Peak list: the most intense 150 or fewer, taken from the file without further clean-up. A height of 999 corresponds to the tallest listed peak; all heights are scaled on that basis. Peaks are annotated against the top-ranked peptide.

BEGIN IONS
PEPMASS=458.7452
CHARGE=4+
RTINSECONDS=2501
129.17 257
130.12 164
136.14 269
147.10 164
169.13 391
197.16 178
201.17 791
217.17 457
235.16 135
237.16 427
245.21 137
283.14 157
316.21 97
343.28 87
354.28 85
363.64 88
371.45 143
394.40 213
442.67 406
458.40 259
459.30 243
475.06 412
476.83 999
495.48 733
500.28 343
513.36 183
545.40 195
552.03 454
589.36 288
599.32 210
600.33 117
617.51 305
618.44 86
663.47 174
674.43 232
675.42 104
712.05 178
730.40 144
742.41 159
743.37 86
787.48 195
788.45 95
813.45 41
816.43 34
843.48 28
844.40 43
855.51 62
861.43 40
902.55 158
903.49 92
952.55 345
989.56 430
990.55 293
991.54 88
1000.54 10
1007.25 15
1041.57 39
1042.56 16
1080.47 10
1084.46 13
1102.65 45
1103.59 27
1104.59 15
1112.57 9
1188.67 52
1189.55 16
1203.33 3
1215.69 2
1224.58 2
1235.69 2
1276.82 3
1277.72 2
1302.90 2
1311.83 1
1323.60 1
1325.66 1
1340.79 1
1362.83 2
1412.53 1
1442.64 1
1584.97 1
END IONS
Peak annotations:
147.10 → y1
545.40 → y4
674.43 → y5
787.48 → y6
394.40 → y6(2+)
902.55 → y7
989.56 → y8
495.48 → y8(2+)
1102.65 → y9
552.03 → y9(2+)
617.51 → y10(2+)
500.28 → b4
599.32 → b5
730.40 → b6
129.17 → y1-18
354.28 → b3-17
343.28 → a3
675.42 → y5+i
788.45 → y6+i
903.49 → y7+i
990.55 → y8+i
1103.59 → y9+i
Candidate: NKQEVMISDLEERLK
Match probability: 99%
Calculated monoisotopic mass: 1830.9509 Da
Precursor error: +0.4 ppm
Bond coverage: 9 of 14
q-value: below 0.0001
Observed mass: 1830.952 Da
Order not shown by the fragments: N1-E4, E12-L14

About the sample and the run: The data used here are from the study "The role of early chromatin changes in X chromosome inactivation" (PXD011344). The sample was taken from Mus musculus. Sample conditions: strain: TX1072 female embryonic stem cell line or derived clone; material: embryonic stem cell nuclear extract; extract: anti-FLAG immunoprecipitation, on-bead digest. The digest was prepared with trypsin. The spectra come from Orbitrap Fusion, and fragmentation was by HCD. Expect fragment mass errors of up to 0.5 m/z.